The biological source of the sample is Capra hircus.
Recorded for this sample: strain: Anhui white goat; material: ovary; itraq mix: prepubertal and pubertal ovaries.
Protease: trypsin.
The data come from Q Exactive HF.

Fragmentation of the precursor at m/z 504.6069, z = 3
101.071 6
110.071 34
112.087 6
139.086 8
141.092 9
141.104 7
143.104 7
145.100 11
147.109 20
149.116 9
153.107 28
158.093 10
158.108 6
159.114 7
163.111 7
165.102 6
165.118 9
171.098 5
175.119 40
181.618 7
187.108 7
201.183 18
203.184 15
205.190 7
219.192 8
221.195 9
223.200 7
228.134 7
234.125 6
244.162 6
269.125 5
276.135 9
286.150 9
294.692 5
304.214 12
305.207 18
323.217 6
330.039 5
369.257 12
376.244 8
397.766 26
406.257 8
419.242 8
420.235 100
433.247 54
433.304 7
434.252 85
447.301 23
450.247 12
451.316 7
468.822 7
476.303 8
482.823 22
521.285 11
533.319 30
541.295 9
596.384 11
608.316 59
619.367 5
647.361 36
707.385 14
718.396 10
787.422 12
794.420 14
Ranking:
1. [iTRAQ8plex]-DLNASVSAFQR, probability 99%
Modified residues: an iTRAQ 8-plex tag on the N-terminus
Error: -3.8 ppm
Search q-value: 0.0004
Protein match: V-type proton ATPase subunit a (TCIRG1, A0A452FLX6)
Protein positions: 39-49
Protein's organism: Capra hircus
Precursor neutral mass: 1510.799 Da
Residues whose order the peaks leave open: F9-Q10
Marked peaks:
101.071 6 imm. Q
110.071 34 unknown
112.087 6 imm. R-NH3
139.086 8 unknown
141.092 9 unknown
141.104 7 unknown
143.104 7 unknown
145.100 11 unknown
147.109 20 unknown
149.116 9 unknown
153.107 28 unknown
158.093 10 y1-NH3
158.108 6 unknown
159.114 7 unknown
163.111 7 unknown
165.102 6 unknown
165.118 9 unknown
171.098 5 unknown
175.119 40 y1
181.618 7 unknown
187.108 7 unknown
201.183 18 unknown
203.184 15 unknown
205.190 7 unknown
219.192 8 unknown
221.195 9 unknown
223.200 7 unknown
228.134 7 unknown
234.125 6 unknown
244.162 6 unknown
269.125 5 unknown
276.135 9 unknown
286.150 9 y2-NH3
294.692 5 unknown
304.214 12 unknown
305.207 18 unknown
323.217 6 unknown
330.039 5 unknown
369.257 12 unknown
376.244 8 unknown
397.766 26 unknown
406.257 8 unknown
419.242 8 unknown
420.235 100 b1
433.247 54 unknown
433.304 7 unknown
434.252 85 unknown
447.301 23 unknown
450.247 12 y3
451.316 7 unknown
468.822 7 unknown
476.303 8 unknown
482.823 22 unknown
521.285 11 y4
533.319 30 b2
541.295 9 unknown
596.384 11 unknown
608.316 59 y5
619.367 5 a3
647.361 36 b3
707.385 14 y6
718.396 10 b4
787.422 12 b5-H2O
794.420 14 y7